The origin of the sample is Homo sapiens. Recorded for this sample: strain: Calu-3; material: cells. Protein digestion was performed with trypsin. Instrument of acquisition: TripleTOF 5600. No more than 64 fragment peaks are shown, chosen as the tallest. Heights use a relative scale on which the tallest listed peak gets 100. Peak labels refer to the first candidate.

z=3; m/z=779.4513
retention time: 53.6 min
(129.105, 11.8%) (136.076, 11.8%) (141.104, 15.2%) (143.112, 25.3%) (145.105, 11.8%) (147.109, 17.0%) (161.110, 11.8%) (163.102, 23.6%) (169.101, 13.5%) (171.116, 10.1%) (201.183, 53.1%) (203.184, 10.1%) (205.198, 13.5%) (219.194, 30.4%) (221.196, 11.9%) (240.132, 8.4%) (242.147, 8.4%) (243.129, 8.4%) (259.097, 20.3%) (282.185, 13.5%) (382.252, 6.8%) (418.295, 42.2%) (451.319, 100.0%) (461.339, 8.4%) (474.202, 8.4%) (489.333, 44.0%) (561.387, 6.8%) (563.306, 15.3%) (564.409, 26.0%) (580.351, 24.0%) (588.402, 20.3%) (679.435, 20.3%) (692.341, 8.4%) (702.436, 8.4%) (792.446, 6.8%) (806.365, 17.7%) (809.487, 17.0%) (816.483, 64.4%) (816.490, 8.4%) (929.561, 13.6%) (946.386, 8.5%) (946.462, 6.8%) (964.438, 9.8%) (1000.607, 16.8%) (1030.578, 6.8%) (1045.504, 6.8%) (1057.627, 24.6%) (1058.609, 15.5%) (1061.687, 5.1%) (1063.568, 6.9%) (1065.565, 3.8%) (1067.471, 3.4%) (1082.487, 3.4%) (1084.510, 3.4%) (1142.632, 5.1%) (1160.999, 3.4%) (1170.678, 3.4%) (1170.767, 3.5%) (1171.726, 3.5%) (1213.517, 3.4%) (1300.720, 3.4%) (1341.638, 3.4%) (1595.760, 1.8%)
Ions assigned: 451.319 -> y1, 564.409 -> y2, 809.487 -> y4, 418.295 -> b1, 489.333 -> b2, 588.402 -> b3, 702.436 -> b4, 816.490 -> b5, 929.561 -> b6, 1000.607 -> b7, 1057.627 -> b8, 792.446 -> y4-NH3, 461.339 -> a2, 242.147 -> internal IAG, 474.202 -> internal EVNM
Best match: (itraq8)-LAVNNIAGIEEVNMIK(itraq8) - near certain
Chemical formula: C89[13C]14H178N26[15N]2O30S; Precursor error: -3.2 ppm; Intensity explained: 37%; Protein: Transcription factor BTF3 homolog 4 (BTF3L4, Q96K17); Position in protein: 46-61; Protein's organism: Homo sapiens